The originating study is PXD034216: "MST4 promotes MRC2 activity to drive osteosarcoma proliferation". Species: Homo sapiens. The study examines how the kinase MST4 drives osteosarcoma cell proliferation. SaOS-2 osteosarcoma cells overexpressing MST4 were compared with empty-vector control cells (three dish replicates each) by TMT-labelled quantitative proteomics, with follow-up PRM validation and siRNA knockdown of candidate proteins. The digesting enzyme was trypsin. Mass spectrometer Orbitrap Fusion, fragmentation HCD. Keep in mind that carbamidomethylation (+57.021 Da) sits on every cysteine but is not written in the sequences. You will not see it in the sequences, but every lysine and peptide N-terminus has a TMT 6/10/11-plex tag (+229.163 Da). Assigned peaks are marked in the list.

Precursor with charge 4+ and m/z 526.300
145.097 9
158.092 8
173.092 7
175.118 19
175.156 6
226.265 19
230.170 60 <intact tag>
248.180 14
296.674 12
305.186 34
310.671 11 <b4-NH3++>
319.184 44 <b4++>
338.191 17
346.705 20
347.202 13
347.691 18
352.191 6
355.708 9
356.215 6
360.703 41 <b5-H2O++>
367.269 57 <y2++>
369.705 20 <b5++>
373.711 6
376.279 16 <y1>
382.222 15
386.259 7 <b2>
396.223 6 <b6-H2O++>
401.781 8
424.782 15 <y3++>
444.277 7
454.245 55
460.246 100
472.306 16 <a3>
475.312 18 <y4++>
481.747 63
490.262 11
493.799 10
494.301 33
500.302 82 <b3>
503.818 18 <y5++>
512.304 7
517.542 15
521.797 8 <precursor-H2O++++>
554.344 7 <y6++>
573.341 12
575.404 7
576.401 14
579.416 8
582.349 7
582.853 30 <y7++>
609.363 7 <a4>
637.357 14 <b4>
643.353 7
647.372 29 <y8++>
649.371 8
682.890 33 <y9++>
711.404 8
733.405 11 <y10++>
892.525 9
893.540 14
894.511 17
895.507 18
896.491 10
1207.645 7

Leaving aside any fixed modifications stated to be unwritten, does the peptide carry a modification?
Yes, the peptide is modified: deamidation on N12.

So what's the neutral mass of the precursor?
Neutral mass = 4 × (m/z − 1.00728) = 2101.171 Da.

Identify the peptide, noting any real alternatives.
1. VGNHTAEGTGTN[Deamidated]KK, probability 0.99

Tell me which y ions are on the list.
y1, y2, y3, y4, y5, y6, y7, y8, y9 and y10.